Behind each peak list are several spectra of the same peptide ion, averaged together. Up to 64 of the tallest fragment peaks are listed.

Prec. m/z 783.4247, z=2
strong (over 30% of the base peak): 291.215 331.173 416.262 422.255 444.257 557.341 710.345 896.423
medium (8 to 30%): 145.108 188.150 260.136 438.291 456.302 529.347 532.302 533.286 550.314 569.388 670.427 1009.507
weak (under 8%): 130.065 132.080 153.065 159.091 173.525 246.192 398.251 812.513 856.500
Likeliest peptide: (itraq4)-DALLLWC(cam)QMK(itraq4)
Confidence: 0.99
Modified residues: an iTRAQ 4-plex tag on the N-terminus, carbamidomethylation on C7 and an iTRAQ 4-plex tag on K10; Elemental formula: C65[13C]6H116N16[15N]2O17S2; Share of listed intensity explained: 89%; Bonds covered: 9 of 9; Residues whose order the peaks leave open: none
Fragment annotation: 145.108 is intact tag; 159.091 is imm. W; 260.136 is b1; 291.215 is y1; 331.173 is b2; 416.262 is a3; 422.255 is y2; 444.257 is b3; 529.347 is a4; 532.302 is y3-H2O; 533.286 is y3-NH3; 550.314 is y3; 557.341 is b4; 670.427 is b5; 710.345 is y4; 856.500 is b6; 896.423 is y5; 1009.507 is y6

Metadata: The sample was sourced from Plasmodium falciparum. The fragments were produced by HCD.